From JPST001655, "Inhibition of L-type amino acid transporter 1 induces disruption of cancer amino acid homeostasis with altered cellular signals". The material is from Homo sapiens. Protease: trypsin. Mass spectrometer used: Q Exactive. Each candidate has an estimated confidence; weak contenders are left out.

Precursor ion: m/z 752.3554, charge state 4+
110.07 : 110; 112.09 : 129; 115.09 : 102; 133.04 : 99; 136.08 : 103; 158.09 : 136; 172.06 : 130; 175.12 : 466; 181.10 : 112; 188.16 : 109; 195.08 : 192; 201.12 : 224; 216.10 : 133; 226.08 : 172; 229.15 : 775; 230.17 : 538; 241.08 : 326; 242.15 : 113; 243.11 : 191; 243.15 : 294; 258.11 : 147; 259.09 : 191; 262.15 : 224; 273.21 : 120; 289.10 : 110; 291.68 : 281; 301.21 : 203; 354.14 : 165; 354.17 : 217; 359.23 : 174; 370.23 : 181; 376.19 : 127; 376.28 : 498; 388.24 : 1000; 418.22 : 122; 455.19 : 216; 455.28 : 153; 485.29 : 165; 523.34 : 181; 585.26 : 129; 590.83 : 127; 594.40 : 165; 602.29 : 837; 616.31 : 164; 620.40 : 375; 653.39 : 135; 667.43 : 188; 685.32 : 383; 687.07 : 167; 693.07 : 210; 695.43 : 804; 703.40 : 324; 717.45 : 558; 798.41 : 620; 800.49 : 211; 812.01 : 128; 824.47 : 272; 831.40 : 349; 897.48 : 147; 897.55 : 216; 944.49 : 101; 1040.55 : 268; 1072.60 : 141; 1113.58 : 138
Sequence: (tmt)-ASPPIETDLQNQAC(cam)QEVLT(ph)PENSR
Probability: 99%
Chemical formula: C119[13C]4H202N34[15N]O48PS; Monoisotopic mass: 3005.4004 Da; Matched intensity: 44%; Protein match: RNA-binding protein 20 (RBM20, Q5T481); Taxon: Homo sapiens; Precursor neutral mass: 3005.392 Da
Explained peaks:
110.07 : 110 (?); 112.09 : 129 (imm R-17); 115.09 : 102 (?); 133.04 : 99 (imm C(cam)); 136.08 : 103 (?); 158.09 : 136 (y1-17); 172.06 : 130 (?); 175.12 : 466 (y1); 181.10 : 112 (?); 188.16 : 109 (?); 195.08 : 192 (?); 201.12 : 224 (?); 216.10 : 133 (?); 226.08 : 172 (?); 229.15 : 775 (?); 230.17 : 538 (intact tag); 241.08 : 326 (?); 242.15 : 113 (?); 243.11 : 191 (?); 243.15 : 294 (?); 258.11 : 147 (?); 259.09 : 191 (?); 262.15 : 224 (y2); 273.21 : 120 (a1); 289.10 : 110 (?); 291.68 : 281 (?); 301.21 : 203 (b1); 354.14 : 165 (?); 354.17 : 217 (?); 359.23 : 174 (?); 370.23 : 181 (b2-18); 376.19 : 127 (y3); 376.28 : 498 (?); 388.24 : 1000 (b2); 418.22 : 122 (?); 455.19 : 216 (?); 455.28 : 153 (?); 485.29 : 165 (b3); 523.34 : 181 (?); 585.26 : 129 (y5-17); 590.83 : 127 (?); 594.40 : 165 (?); 602.29 : 837 (y5); 616.31 : 164 (?); 620.40 : 375 (?); 653.39 : 135 (?); 667.43 : 188 (a5); 685.32 : 383 (y6-98); 687.07 : 167 (?); 693.07 : 210 (?); 695.43 : 804 (b5); 703.40 : 324 (?); 717.45 : 558 (?); 798.41 : 620 (y7-98); 800.49 : 211 (?); 812.01 : 128 (?); 824.47 : 272 (b6); 831.40 : 349 (?); 897.48 : 147 (y8-98); 897.55 : 216 (?); 944.49 : 101 (?); 1040.55 : 268 (b8); 1072.60 : 141 (?); 1113.58 : 138 (?)